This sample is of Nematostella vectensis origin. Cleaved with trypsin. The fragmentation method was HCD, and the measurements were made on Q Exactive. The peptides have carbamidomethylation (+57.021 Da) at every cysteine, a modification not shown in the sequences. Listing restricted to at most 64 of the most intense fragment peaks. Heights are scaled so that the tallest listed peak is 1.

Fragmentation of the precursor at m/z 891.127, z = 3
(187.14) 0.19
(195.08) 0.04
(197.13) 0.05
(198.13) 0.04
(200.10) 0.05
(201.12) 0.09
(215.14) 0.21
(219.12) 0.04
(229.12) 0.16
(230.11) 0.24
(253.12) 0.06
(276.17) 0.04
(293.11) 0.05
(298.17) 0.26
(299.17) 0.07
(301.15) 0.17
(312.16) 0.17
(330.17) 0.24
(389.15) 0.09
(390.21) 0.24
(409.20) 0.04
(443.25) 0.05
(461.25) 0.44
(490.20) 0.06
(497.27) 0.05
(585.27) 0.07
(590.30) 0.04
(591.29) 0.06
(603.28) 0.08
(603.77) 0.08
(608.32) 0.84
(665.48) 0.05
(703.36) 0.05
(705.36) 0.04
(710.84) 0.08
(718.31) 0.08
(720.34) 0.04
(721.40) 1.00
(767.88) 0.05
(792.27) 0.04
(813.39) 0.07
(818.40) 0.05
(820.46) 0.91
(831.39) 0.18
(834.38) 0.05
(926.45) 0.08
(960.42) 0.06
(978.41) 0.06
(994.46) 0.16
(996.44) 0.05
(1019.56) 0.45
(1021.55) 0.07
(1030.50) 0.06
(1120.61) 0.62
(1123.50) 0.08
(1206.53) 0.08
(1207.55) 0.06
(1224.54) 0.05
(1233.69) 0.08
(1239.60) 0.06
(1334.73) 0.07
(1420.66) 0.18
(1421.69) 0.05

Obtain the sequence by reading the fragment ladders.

Taking the precursor at m/z 891.127 with its charge of 3+, we get a neutral mass of 2670.359 Da.

y ladder from the C-terminus, baseline water + proton = 19.018:
y2 276.17: +257.15 = possibly E + K, or R + T (order not shown)
y3 390.21: +114.04 = N
y4 461.25: +71.04 = A
y5 608.32: +147.07 = F
y6 721.40: +113.08 = L/I
y7 820.46: +99.06 = V
y9 1019.56: +199.10 = possibly A + Q (order not shown)
y10 1120.61: +101.05 = T
y11 1233.69: +113.08 = L/I
y12 1334.73: +101.04 = T
Delta mass, final y ion to intact peptide (MH+): 1336.64 = a gap that this step does not resolve

Take a proton (1.007) as the start and read the b series from the N-terminus:
b2 229.12: +228.11 = possibly D + L/I, or E + V, or M + P (order not shown)
b3 330.17: +101.05 = T
b4 443.25: +113.08 = L/I
b5 603.28: +160.03 = C(+57.02)
b6 718.31: +115.03 = D
b7 831.39: +113.08 = L/I
b8 994.46: +163.07 = Y
b9 1123.50: +129.04 = E
b10 1224.54: +101.04 = T

From b 1224.54, y 1334.73 and the neutral mass: 113.10 = L/I

The steps fix {228.11}TLCDLYETLTLT{199.10}VLFAN{257.15}, where a mass stands for residues that they leave open. Read L as L or I.

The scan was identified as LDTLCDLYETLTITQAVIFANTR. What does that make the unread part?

228.11 = LD (calculated 228.111)
199.10 = QA (calculated 199.096)
257.15 = TR (calculated 257.149)
Peptide mass: 2670.357 Da (calculated).

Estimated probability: 99%
Annotation: 721.40 = y6, 820.46 = y7, 608.32 = y5, 1120.61 = y10, 1019.56 = y9, 461.25 = y4, 230.11 = internal-TQ, 390.21 = y3, 330.17 = b3, 215.14 = internal-TL, 187.14 = internal-TL-CO, 1420.66 = b12-H2O, 831.39 = b7, 312.16 = b3-H2O, 301.15 = internal-TQA, 229.12 = b2, 994.46 = b8, 201.12 = a2, 389.15 = internal-LCD, 718.31 = b6, 1233.69 = y11, 603.28 = b5, 1206.53 = b10-H2O, 1123.50 = b9, 299.17 = internal-QAV, 585.27 = b5-H2O, 1334.73 = y12, 813.39 = b7-H2O, 490.20 = internal-DTLC, 591.29 = y5-NH3, 197.13 = internal-TL-H2O, 443.25 = b4, 1224.54 = b10, 200.10 = internal-QA, 293.11 = internal-YE, 590.30 = y5-H2O, 276.17 = y2